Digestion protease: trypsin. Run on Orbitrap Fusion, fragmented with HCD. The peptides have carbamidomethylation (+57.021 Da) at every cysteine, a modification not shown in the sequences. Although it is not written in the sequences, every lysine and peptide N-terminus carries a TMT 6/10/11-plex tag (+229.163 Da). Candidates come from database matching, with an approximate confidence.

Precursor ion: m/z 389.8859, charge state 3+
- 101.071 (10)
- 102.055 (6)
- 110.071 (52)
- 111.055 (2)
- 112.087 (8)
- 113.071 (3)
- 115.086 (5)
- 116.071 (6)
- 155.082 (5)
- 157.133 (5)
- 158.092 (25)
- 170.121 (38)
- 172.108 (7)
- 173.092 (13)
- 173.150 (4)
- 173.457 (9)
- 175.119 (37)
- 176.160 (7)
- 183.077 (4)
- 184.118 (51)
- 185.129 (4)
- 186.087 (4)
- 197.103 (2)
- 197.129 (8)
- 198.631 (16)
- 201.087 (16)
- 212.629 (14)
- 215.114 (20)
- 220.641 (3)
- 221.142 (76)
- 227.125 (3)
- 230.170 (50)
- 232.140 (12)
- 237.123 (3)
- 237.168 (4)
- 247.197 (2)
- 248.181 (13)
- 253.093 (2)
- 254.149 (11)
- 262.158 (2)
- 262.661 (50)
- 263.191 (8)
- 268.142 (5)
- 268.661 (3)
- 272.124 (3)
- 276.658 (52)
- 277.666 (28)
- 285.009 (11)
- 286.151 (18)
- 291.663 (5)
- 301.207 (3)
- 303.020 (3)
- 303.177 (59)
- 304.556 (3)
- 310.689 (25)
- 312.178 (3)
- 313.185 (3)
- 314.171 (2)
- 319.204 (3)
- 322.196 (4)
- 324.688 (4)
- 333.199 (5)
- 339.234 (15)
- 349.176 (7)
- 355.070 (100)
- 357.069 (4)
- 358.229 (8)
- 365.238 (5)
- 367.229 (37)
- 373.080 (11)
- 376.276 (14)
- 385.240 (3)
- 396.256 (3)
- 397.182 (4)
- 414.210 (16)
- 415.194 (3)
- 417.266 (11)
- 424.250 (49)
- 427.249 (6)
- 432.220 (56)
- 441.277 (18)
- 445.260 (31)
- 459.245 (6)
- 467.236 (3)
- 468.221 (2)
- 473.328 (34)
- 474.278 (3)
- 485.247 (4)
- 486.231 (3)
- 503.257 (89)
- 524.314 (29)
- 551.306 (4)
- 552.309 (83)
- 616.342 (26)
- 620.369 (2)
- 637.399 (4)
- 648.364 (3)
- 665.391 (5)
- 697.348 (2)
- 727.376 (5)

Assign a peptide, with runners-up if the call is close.
HGQLAEAGR
Confidence: high
Runners-up: none in contention

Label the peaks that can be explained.
101.071 is imm. Q, 102.055 is imm. E, 110.071 is imm. H, 112.087 is imm. R-NH3, 157.133 is internal LA-CO, 158.092 is y1-NH3, 173.092 is internal AE-CO, 175.119 is y1, 183.077 is internal AE-H2O, 184.118 is b1^2, 185.129 is internal LA, 186.087 is internal GQ, 201.087 is internal AE, 212.629 is b2^2, 215.114 is y2-NH3, 230.170 is intact tag, 232.140 is y2, 268.142 is b3-NH3^2, 272.124 is internal AEA, 276.658 is b3^2, 286.151 is y3-NH3, 303.177 is y3, 313.185 is internal QLA, 314.171 is internal LAE, 324.688 is b4-NH3^2, 333.199 is b4^2, 339.234 is a1, 367.229 is b1, 396.256 is a2, 414.210 is y4-H2O, 415.194 is y4-NH3, 424.250 is b2, 432.220 is y4, 485.247 is y5-H2O, 486.231 is y5-NH3, 503.257 is y5, 524.314 is a3, 552.309 is b3, 616.342 is y6, 637.399 is a4, 648.364 is b4-NH3, 665.391 is b4, 727.376 is y7-NH3

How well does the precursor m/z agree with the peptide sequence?
Using the theoretical m/z of 389.8859, one obtains an error of 0.0 ppm.

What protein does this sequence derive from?
Probable E3 ubiquitin-protein ligase HERC1 (HERC1, Q15751), residues 4007 to 4015.

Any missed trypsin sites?
There are none.

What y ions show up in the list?
y1, y2, y3, y4, y5 and y6.